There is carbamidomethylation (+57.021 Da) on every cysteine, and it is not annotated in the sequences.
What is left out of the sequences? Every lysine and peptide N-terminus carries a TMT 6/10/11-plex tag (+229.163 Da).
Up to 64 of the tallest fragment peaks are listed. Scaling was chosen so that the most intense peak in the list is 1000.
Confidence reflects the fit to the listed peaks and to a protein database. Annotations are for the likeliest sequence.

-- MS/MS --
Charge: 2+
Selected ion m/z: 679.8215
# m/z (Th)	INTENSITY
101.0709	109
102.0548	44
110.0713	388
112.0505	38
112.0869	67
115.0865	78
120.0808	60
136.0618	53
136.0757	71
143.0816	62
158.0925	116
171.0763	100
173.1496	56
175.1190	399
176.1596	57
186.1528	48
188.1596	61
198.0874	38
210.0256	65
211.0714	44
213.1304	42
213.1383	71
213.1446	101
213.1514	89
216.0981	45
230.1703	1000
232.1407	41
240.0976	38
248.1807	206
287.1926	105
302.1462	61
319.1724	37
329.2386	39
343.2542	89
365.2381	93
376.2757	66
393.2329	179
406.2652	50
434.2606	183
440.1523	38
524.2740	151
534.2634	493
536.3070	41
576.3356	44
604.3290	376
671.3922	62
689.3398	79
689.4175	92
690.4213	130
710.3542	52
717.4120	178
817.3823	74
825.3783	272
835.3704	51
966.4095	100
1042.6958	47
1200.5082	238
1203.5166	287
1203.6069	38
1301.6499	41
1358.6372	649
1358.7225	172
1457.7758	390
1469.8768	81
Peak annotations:
| m/z | ion |
|---|---|
| 230.1703 | intact tag |
| 1358.6372 | precursor |
| 534.2634 | y5 |
| 175.1190 | y1 |
| 825.3783 | b4 |
| 393.2329 | b1 |
| 524.2740 | b2 |
| 158.0925 | y1-NH3 |
| 101.0709 | Q immonium |
| 966.4095 | y8 |
| 365.2381 | a1 |
| 136.0757 | Y immonium |
| 112.0869 | R-NH3 immonium |
| 302.1462 | y3-NH3 |
| 710.3542 | b3 |
| 835.3704 | y7 |
| 232.1407 | y2 |
| 319.1724 | y3 |
Candidate: YMWDSQSGR
Probability correct: 0.99
PTMs: only the fixed ones
Molecular formula: C56[13C]4H88N15[15N]O18S
Error: -0.2 ppm
Cleavages seen: 7 of 8
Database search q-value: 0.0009
Order taken from the database: S5-Q6

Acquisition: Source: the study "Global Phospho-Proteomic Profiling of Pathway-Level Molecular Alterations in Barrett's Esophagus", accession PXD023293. Sample origin: Homo sapiens. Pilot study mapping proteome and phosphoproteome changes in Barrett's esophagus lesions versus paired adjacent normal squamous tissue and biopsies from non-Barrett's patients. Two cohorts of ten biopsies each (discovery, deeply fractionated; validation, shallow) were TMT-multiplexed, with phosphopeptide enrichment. Experimental condition: material: esophageal biopsy; multiplexed: Barrett's esophagus, paired adjacent normal and non-Barrett's control biopsies. Protease for the digest: trypsin. The data come from Q Exactive HF-X. Fragments with a clear isotope pattern were recalculated as singly charged ions.